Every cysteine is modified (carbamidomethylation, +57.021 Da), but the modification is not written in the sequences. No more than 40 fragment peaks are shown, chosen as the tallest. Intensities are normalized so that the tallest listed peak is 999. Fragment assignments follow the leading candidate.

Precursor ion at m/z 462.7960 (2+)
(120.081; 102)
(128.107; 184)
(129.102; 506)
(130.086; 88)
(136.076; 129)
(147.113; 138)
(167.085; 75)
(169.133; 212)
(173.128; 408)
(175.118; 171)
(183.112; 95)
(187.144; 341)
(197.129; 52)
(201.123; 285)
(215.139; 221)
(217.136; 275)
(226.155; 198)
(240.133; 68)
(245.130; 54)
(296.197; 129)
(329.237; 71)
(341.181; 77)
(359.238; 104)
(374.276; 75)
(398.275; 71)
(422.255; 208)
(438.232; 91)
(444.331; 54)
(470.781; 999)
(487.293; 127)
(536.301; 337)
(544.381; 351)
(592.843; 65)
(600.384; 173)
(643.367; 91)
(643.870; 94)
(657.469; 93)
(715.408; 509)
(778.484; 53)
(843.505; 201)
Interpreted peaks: y1 (147.113) | y3 (374.276) | y5 (544.381) | y6 (657.469) | y6^2+ (329.237) | b5 (438.232) | b8 (778.484) | y1-H2O (129.102) | y1-NH3 (130.086) | a3 (240.133)
Likeliest peptide: [Gln->pyro-Glu]-QGVLGIKVK, fairly high, 90%
PTMs: cyclisation to pyroglutamate on the N-terminus; Calculated monoisotopic mass: 923.5804 Da; Mass error: -3.2 ppm; Explained intensity: 20%; Backbone bonds with an ion: 5 of 8
Looks chimeric with: VTIMPKDIQLAR (3+), giving y1 (175.118) | b2 (201.123) | y3 (359.238) | y5 (600.384) | y6 (715.408) | y7 (843.505)

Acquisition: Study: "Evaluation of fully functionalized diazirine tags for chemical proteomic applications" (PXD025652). This one is from Homo sapiens. The protease here was trypsin. Note that the data were acquired on Orbitrap Fusion Lumos with HCD fragmentation.